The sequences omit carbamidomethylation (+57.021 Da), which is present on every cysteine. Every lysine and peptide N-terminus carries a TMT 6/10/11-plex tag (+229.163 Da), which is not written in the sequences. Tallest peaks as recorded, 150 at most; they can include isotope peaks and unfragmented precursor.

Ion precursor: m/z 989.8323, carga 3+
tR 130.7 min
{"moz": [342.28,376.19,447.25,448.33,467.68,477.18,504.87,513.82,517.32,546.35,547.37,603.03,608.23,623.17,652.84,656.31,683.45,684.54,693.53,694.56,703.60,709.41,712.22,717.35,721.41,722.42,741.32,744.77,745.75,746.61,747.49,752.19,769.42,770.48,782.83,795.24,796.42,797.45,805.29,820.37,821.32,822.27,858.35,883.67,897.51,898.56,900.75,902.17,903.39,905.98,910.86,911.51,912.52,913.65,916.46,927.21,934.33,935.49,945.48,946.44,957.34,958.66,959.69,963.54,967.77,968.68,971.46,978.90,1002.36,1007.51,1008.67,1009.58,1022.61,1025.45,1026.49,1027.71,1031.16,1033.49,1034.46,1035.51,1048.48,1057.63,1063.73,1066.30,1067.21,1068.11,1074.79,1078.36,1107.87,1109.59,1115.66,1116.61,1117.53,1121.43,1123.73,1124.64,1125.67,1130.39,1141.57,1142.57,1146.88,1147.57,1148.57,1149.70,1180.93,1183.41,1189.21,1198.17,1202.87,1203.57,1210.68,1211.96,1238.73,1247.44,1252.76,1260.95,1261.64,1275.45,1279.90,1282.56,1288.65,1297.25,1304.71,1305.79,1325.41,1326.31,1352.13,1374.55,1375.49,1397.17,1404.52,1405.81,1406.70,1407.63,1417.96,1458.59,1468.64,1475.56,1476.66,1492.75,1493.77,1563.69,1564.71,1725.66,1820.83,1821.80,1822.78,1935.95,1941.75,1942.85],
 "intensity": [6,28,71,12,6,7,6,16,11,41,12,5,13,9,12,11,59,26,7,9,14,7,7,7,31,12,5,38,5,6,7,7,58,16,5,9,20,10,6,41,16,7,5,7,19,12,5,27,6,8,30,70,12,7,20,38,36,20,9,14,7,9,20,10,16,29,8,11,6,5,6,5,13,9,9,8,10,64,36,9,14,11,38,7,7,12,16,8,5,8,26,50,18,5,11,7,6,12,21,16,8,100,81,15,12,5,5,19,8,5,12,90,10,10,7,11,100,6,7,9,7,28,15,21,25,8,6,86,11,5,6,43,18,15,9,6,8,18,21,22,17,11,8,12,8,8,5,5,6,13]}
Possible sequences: {"SCMIVNVNPCASTYDETLHVAK": "99%"}
Modifications: only the fixed ones; Chemical formula: C121[13C]8H209N31[15N]2O40S3; Explained intensity: 45%; Backbone bonds with an ion: 19 of 21; Neutral mass: 2966.475 Da; Stretches of unproven order: S1-C2, P9-C10
Explained peaks:
y4++	342.28
y1	376.19
y2	447.25
y2 isotope	448.33
b2	477.18
y7++	513.82
y3	546.35
y3 isotope	547.37
b3	608.23
y9++	652.84
y4	683.45
y4 isotope	684.54
b4	721.41
b4 isotope	722.42
y12++	782.83
y5	796.42
y5 isotope	797.45
b5	820.37
b5 isotope	821.32
y6	897.51
y6 isotope	898.56
y14++	910.86
b6-H2O	916.46
b6	934.33
b6 isotope	935.49
b15++	971.46
b7	1033.49
b7 isotope	1034.46
y17++	1074.79
y8	1141.57
y8 isotope	1142.57
b8	1147.57
b8 isotope	1148.57
b19++	1211.96
b20++	1260.95
y9	1304.71
b10	1404.52
y10	1405.81
y10 isotope	1406.70
b11-NH3	1458.59
y11	1492.75
y11 isotope	1493.77
y12	1563.69
y12 isotope	1564.71
y14	1820.83
y14 isotope	1821.80
b15	1941.75

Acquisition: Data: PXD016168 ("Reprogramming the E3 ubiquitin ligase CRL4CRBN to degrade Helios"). The sample analysed here came from Homo sapiens. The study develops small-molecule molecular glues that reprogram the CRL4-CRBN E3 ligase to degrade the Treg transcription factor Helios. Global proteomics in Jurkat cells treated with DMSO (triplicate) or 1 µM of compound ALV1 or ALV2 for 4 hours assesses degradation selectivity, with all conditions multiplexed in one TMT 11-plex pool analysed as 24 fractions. Recorded for this sample: run type: fraction series; strain: Jurkat; material: cells; health: T-cell acute lymphoblastic leukemia cell line; time: 4 hours; tmt channels: vehicle (DMSO) x3, ALV1 1 µM, ALV2 1 µM; fraction: 5. The peptides come from proteins digested with trypsin. Instrument: Orbitrap Fusion Lumos, CID. Low-resolution MS/MS; allow 0.5 m/z on fragment masses.